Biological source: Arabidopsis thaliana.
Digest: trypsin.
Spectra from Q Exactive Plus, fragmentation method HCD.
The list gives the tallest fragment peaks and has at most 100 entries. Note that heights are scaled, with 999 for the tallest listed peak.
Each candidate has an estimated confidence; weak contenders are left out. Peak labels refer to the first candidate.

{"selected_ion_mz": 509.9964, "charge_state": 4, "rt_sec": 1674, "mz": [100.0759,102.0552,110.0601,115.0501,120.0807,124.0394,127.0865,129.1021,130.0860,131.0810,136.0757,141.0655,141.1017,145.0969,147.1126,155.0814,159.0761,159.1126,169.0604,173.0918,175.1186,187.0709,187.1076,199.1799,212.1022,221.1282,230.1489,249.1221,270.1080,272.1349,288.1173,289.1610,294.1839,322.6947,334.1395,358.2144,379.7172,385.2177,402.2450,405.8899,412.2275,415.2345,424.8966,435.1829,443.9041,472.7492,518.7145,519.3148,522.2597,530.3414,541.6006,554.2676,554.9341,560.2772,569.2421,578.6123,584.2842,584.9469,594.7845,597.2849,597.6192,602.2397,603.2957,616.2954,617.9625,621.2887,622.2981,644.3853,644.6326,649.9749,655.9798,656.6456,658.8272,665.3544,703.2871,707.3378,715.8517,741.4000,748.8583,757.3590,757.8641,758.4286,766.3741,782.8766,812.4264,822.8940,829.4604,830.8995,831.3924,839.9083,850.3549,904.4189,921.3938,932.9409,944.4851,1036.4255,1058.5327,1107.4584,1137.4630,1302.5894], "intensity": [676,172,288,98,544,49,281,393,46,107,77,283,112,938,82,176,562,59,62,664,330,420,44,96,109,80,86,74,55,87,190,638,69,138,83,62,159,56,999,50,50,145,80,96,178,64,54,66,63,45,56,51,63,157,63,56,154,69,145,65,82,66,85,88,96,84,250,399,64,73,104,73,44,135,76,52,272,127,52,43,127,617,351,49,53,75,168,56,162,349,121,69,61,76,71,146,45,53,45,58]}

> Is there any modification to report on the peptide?
Yes, it is modified: a diglycine remnant of ubiquitin on K14.

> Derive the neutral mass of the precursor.
By the relation M = (m/z − 1.00728) × 4, M is 2035.956 Da.

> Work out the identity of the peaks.
immonium E at 102.0552, immonium F at 120.0807, internal TG-CO at 131.0810, internal TG-H2O at 141.0655, a2 at 145.0969, b2-H2O at 155.0814, internal TG at 159.0761, internal GE-H2O at 169.0604, b2 at 173.0918, y1 at 175.1186, internal GE at 187.0709, b3-H2O at 212.1022, internal FT-CO at 221.1282, internal TK at 230.1489, internal FT at 249.1221, internal TGE-H2O at 270.1080, y2-NH3 at 272.1349, internal TGE at 288.1173, y2 at 289.1610, y4(2+) at 322.6947, internal GEF at 334.1395, y5(2+) at 379.7172, y3-NH3 at 385.2177, y3 at 402.2450, y6(2+) at 415.2345, internal TGEF at 435.1829, y7(2+) at 472.7492, y13(3+) at 560.2772, y14(3+) at 603.2957, y15(3+) at 622.2981, y4 at 644.3853, y16(3+) at 655.9798, y11-NH3(2+) at 707.3378, y11(2+) at 715.8517, y5-NH3 at 741.4000, y12-NH3(2+) at 757.8641, y5 at 758.4286, y12(2+) at 766.3741, y6 at 829.4604, y13-H2O(2+) at 830.8995, y13-NH3(2+) at 831.3924, y13(2+) at 839.9083, y15(2+) at 932.9409, y7 at 944.4851, y8 at 1058.5327, y10 at 1302.5894

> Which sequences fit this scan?
ATGEFTKDENDANK(gg)LNR [almost certain]

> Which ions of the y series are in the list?
y1, y2, y3, y4, y5, y6, y7, y8, y10, y11, y12, y13, y14, y15 and y16.

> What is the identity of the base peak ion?
Ion: y3. m/z: 402.2450. Corresponds to the last 3 residues (LNR), charge 1+.

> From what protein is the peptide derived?
Coatomer subunit beta-1 (At4g31480, Q9SV21), residues 700 to 716; it is shared, with other genes numbering 1.